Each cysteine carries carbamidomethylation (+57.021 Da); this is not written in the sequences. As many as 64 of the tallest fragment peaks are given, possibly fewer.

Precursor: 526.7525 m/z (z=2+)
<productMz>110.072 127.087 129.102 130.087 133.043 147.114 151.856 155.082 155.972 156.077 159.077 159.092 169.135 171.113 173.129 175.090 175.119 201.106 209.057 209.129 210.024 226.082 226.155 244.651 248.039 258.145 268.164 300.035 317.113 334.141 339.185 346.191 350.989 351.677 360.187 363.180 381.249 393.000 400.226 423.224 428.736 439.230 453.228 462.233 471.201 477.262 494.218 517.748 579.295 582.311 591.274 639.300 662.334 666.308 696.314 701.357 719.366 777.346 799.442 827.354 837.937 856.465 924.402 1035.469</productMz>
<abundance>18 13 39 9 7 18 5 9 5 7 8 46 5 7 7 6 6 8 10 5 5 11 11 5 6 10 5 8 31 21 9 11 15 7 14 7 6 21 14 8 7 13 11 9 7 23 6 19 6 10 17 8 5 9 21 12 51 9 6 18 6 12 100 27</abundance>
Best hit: KPMGPAHWE (99%)
Formula: C48H69N13O12S | Mass error: -0.5 ppm | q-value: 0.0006 | Protein's organism: Homo sapiens | Peptide ends: one end was not made by the enzyme
Marked peaks: y2 = 334.141; y3 = 471.201; y6 = 696.314; y7 = 827.354; y8 = 924.402; b2 = 226.155; b6 = 582.311; b7 = 719.366; b7^2 = 360.187; b8^2 = 453.228; b2-17 = 209.129; b3-18 = 339.185; b7-18 = 701.357; b7-17^2 = 351.677; precursor-18^2 = 517.748; GP-28 internal = 127.087; GP internal = 155.082; GPAH internal = 363.180; PMGPAH internal = 591.274; immonium H = 110.072; immonium W = 159.092

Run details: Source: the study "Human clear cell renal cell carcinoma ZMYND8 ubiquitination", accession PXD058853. The material is from Homo sapiens. Experimental condition: strain: HEK293T; material: cell lysate immunoprecipitate; genotype: overexpression of tagged ZMYND8, ubiquitin and SPOP. Digestion protease: trypsin. Instrument of acquisition: LTQ Orbitrap Elite. These are deconvoluted peaks, so an ion of higher charge, the precursor included, can appear at its 1+ m/z.